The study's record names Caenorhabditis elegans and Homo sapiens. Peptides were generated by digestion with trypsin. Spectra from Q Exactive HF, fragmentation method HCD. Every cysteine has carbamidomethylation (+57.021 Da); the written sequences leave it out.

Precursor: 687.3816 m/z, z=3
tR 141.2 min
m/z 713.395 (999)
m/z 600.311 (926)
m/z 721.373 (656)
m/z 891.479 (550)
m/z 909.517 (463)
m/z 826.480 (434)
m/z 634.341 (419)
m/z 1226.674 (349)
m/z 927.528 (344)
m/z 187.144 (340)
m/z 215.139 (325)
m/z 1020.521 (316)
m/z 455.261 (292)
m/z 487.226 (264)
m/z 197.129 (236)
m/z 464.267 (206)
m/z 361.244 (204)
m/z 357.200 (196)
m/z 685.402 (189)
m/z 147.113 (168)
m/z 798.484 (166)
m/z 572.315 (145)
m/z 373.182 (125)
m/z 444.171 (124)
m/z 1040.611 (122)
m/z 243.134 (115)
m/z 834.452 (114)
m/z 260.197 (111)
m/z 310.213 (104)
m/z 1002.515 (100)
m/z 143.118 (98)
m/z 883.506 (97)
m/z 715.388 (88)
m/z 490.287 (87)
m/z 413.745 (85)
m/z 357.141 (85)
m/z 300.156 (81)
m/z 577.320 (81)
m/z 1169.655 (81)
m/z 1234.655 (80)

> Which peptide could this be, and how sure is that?
RTDNLIITLEGISGSETIK, very high

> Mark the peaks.
147.113	y1
187.144	int. IT-CO
197.129	int. IT-H2O
215.139	int. IT
243.134	int. LE
260.197	y2
300.156	int. LEG
357.200	b6^2
361.244	y3
373.182	b3
413.745	b7^2
455.261	b8-H2O^2
464.267	b8^2
487.226	b4
490.287	y4
572.315	a5
577.320	y5
600.311	b5
634.341	y6
685.402	a6
713.395	b6
721.373	y7
798.484	a7
826.480	b7
834.452	y8
891.479	y9
909.517	b8-H2O
927.528	b8
1002.515	y10-H2O
1020.521	y10
1040.611	b9
1169.655	b10
1226.674	b11
1234.655	y12